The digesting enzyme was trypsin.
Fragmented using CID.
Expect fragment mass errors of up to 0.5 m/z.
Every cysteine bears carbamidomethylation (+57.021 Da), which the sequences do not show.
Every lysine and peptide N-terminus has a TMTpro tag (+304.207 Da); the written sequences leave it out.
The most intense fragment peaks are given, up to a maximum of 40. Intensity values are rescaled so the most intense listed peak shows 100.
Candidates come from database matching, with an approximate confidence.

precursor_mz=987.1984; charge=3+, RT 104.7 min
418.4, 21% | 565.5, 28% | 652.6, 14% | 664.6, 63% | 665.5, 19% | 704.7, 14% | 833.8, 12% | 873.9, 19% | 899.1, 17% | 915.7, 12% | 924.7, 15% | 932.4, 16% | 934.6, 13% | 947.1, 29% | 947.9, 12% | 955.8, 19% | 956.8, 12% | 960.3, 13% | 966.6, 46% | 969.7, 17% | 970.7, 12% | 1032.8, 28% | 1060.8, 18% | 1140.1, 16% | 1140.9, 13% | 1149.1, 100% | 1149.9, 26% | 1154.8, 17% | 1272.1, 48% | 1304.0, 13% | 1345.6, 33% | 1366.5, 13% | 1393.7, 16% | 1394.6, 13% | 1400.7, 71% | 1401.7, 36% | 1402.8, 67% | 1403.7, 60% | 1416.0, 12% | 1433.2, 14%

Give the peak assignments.
- 1060.8: y6
- 652.6: y8++ +NE
- 1149.1: y16++
- 1272.1: y18++ +FV
- 418.4: b1 +L
- 565.5: b2 +F
- 664.6: b3 +V
- 924.7: b5 +PY
- 1154.8: b7 +TE
- 1393.7: b18++
- 915.7: y5-NH3
- 665.5: b3 iso1

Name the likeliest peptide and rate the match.
LFVPYTEMEIENEQVEKPR (high, 99%)

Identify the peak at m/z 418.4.
m/z 418.4 is labelled b1, which refers to the first residue (L), charge 1+.

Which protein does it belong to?
Rab proteins geranylgeranyltransferase component A 1 (CHM, P24386), residues 527 to 545.